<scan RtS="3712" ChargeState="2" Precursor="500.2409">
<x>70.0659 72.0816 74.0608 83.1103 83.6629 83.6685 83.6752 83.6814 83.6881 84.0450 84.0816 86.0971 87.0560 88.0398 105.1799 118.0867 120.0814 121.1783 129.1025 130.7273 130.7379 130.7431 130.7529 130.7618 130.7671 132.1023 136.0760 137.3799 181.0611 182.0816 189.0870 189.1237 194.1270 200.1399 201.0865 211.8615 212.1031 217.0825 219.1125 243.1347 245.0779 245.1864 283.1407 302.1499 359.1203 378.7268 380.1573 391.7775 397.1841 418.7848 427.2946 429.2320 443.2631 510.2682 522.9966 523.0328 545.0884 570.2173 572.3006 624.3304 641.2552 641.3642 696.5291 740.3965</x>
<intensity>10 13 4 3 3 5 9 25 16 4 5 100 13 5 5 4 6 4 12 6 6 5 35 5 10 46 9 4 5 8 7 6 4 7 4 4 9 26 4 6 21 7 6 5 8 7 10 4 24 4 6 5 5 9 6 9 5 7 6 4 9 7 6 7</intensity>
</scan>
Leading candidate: DENPNANLL (confidence 99%)
Formula: C41H66N12O17
Monoisotopic mass: 998.4669 Da
Matched intensity: 46%
Bonds covered: 6 of 8
Protein: Serine/threonine-protein phosphatase 6 regulatory subunit 1 (PPP6R1, Q9UPN7)
Position in protein: 601-609
Protein's organism: Homo sapiens
Neutral mass: 998.467 Da
Stretches of unproven order: D1-E2, P4-N5
Peak identities:
86.0971 immonium L/I
132.1023 y1
217.0825 a2
397.1841 internal NPNA
245.0779 b2
87.0560 immonium N
70.0659 immonium P
510.2682 internal PNANL
641.2552 b6
359.1203 b3
245.1864 y2
570.2173 b5
641.3642 y6
283.1407 internal PNA
88.0398 a1
84.0450 immonium E-18

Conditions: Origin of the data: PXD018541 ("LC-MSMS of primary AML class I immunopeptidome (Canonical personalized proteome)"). The sample material stems from Homo sapiens. Conditions of this sample: material: xenograft tumor from NSG mouse; clinical group: acute myeloid leukemia; extract: MHC class I peptides. These peptides were analyzed without prior protease digestion. Acquisition was done on Q Exactive HF.